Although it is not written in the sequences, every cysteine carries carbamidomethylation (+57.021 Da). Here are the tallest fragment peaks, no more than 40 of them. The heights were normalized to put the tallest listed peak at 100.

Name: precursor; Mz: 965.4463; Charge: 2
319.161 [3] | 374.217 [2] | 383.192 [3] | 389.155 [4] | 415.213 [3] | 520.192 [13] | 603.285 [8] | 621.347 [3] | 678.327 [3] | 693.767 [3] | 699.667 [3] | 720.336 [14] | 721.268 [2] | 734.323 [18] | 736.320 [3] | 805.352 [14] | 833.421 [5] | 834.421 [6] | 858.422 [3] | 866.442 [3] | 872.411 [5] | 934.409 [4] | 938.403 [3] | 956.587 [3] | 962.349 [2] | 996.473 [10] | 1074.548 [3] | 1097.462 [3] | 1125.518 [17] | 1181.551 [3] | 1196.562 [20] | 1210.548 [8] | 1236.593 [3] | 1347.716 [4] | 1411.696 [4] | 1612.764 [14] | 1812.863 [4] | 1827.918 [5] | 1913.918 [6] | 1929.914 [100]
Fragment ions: y3 319.161 | y6 720.336 | y7 833.421 | y8 996.473 | y9 1125.518 | y10 1196.562 | y13 1612.764 | y14^2 872.411 | b5 520.192 | b6 734.323 | b7 805.352 | b8 934.409 | b9 1097.462 | b10 1210.548 | y4-NH3 415.213
Suggested sequence: DAMMAK[+86.0368]AEYLCQIGDK - very likely
Mods: hydroxyisobutyrylation on K6 | Chemical formula: C81H132N20O28S3 | Theoretical neutral mass: 1928.8682 Da | Matched intensity: 45% | Cleavages seen: 9 of 15 | From protein: 26S proteasome non-ATPase regulatory subunit 6 (Psmd6, Q99JI4) | Protein's organism: Mus musculus | Observed mass: 1928.878 Da | Stretches of unproven order: D1-A2, M4-A5, C11-I13, G14-K16

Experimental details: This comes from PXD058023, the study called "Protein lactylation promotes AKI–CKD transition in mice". Biological source: Mus musculus. Sample conditions: material: kidney. Digested with trypsin. The mass spectrometer was timsTOF Pro. The peak lists were processed by MaxQuant, which moves fragments of known charge to their 1+ m/z.